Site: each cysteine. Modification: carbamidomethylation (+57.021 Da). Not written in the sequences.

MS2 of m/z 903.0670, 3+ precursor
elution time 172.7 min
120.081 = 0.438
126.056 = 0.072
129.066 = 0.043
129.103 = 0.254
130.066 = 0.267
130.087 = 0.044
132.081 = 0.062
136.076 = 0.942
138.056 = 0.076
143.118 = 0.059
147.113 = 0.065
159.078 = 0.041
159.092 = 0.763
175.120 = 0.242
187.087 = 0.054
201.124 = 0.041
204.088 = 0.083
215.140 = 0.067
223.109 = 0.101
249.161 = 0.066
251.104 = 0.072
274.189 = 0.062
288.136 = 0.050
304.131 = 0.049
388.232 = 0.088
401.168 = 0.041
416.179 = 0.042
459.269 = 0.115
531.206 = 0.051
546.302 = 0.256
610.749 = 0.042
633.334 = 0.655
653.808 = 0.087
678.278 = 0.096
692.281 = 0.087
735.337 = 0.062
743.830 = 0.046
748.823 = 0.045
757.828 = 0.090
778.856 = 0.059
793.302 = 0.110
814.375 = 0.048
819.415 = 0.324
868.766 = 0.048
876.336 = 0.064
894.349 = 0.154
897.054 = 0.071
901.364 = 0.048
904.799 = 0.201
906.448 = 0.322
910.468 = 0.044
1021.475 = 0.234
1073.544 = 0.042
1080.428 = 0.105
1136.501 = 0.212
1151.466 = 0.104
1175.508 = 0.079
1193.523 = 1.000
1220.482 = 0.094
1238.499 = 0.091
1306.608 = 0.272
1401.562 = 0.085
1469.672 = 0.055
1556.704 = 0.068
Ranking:
* GDKDDFDTWASYLGDDSWSSANVR (prob. 99%)
Mods: none
Backbone bonds with an ion: 20 of 23
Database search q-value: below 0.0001
Taxon: Bombyx mori
Residues the ladder does not order: G1-D4
Peak identities:
120.081: imm. F
136.076: imm. Y
159.078: AS internal
159.092: imm. W
175.120: y1
223.109: SY-CO internal
251.104: SY internal
274.189: y2
288.136: TW internal
388.232: y3
401.168: LGDD internal
416.179: b4
459.269: y4
531.206: b5
546.302: y5
610.749: b11-H2O 2+
633.334: y6
653.808: y12 2+
678.278: b6
692.281: b12-H2O 2+
735.337: y13 2+
748.823: b13-H2O 2+
757.828: b13 2+
778.856: y14 2+
793.302: b7
814.375: y15 2+
819.415: y7
876.336: b8-H2O
894.349: b8
897.054: prec-H2O 3+
901.364: b16 2+
906.448: y8
1021.475: y9
1080.428: b9
1136.501: y10
1151.466: b10
1175.508: y11-H2O
1193.523: y11
1220.482: b11-H2O
1238.499: b11
1306.608: y12
1401.562: b12
1469.672: y13
1556.704: y14

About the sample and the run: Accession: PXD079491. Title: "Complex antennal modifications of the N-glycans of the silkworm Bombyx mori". Source organism: Bombyx mori. Conditions of this sample: extract: HILIC glycopeptide enrichment, trypsin in-solution digest. Digestion enzyme: trypsin. For these measurements the instrument was Q Exactive HF and fragmentation was done by HCD.